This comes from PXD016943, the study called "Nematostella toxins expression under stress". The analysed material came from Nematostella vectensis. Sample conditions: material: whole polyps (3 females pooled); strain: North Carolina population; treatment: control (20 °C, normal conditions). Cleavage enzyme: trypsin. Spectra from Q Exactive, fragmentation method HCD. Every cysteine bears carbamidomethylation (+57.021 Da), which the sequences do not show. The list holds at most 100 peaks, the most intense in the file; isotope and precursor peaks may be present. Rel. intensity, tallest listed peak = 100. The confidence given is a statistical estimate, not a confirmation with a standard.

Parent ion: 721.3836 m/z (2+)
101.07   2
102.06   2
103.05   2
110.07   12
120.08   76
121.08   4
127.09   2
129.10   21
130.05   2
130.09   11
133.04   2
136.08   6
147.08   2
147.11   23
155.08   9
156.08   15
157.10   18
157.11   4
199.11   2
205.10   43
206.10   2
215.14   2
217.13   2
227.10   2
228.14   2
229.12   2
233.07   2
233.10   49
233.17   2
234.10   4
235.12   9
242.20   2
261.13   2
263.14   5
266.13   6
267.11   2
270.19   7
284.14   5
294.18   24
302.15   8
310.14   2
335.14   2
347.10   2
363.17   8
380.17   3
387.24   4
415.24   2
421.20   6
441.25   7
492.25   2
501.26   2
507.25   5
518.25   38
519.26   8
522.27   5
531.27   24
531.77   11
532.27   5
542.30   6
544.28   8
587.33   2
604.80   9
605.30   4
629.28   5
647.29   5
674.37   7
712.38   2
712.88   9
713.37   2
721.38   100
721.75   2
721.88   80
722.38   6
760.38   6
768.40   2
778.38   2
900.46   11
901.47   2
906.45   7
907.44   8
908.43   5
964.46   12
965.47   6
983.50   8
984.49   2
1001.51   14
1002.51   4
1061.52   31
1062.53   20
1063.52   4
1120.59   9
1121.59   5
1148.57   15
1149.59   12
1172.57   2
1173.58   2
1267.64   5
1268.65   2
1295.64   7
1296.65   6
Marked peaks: 102.06 E immonium, 120.08 F immonium, 121.08 F immonium 13C, 129.10 y1-H2O, 130.09 y1-NH3, 136.08 Y immonium, 147.11 y1, 242.20 a2, 270.19 b2, 294.18 y2, 441.25 y3, 492.25 b9-H2O++, 501.26 b9++, 542.30 y4, 587.33 b5, 674.37 b6, 712.38 precursor-H2O++, 712.88 precursor-NH3++, 721.38 precursor++, 721.88 precursor++ 13C, 722.38 precursor++ 13C2, 768.40 y6, 900.46 b8, 901.47 b8 13C, 983.50 b9-H2O, 984.49 b9-NH3, 1001.51 b9, 1120.59 a10, 1121.59 a10 13C, 1148.57 b10, 1172.57 y10, 1173.58 y10 13C, 1267.64 y11-H2O, 1268.65 y11-H2O 13C, 1295.64 b11, 1296.65 b11 13C
Proposed peptides:
1. RLPGYSPETFFK, 0.99
Modified residues: none; Formula: C69H100N16O18; Precursor mass error: +8.7 ppm; Taxon: Nematostella vectensis; Order not fixed by the main ion series: R1-L2, P3-Y5, P7-E8